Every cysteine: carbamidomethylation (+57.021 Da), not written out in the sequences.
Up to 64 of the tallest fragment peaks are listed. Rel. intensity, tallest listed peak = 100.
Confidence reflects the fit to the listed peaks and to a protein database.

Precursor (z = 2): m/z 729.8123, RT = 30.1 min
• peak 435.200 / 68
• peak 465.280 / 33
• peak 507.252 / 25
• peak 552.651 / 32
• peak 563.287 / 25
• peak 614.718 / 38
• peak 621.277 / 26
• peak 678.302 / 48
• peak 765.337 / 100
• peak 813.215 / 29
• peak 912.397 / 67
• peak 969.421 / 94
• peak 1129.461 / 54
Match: SLECGFSGWGCAK
How sure: 99%
Next best: n/a
Modifications: only the fixed ones
Formula: C62H91N17O20S2
Precursor mass error: +2.2 ppm
Explained intensity: 71%
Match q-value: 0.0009
Measured neutral mass: 1457.610 Da
Peaks accounted for:
765.337 → y7
969.421 → y9
435.200 → y4
912.397 → y8
1129.461 → y10
678.302 → y6
621.277 → y5

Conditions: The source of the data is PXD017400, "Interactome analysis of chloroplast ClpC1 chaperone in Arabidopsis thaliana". Organism: Arabidopsis thaliana. Digested with trypsin. Measured on Q Exactive.